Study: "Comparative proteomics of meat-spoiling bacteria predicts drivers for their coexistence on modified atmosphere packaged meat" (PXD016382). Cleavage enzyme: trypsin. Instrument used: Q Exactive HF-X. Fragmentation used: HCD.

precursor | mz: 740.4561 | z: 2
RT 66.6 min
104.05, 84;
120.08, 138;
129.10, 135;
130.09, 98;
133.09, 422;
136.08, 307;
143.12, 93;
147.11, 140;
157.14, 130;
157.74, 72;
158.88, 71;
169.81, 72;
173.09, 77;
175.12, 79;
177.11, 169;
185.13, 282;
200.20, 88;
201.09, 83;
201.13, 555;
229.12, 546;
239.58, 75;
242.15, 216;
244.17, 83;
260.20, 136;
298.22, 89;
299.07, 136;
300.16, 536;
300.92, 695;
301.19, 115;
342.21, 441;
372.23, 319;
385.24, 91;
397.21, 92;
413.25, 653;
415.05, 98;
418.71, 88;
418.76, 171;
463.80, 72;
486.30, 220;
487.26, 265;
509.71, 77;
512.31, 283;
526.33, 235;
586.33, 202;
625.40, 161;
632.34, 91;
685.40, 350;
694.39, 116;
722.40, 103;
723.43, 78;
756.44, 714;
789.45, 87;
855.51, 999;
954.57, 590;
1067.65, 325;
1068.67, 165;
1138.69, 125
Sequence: LDLALVVAVVDAGPK [99%]
Mods: none | Calculated mass: 1478.8708 Da | Precursor mass error: +18.1 ppm | Bonds covered: 13 of 14 | Measured neutral mass: 1478.898 Da
Ion assignments:
- 129.10: y1-18
- 130.09: y1-17
- 147.11: y1
- 157.14: internal-LA-28
- 185.13: internal-LA
- 201.13: a2
- 229.12: b2
- 244.17: y2
- 298.22: internal-LAL
- 300.16: internal-DLA
- 301.19: y3
- 342.21: b3
- 372.23: y4
- 413.25: b4
- 487.26: y5
- 526.33: b5
- 586.33: y6
- 625.40: b6
- 685.40: y7
- 756.44: y8
- 855.51: y9
- 954.57: y10
- 1138.69: y12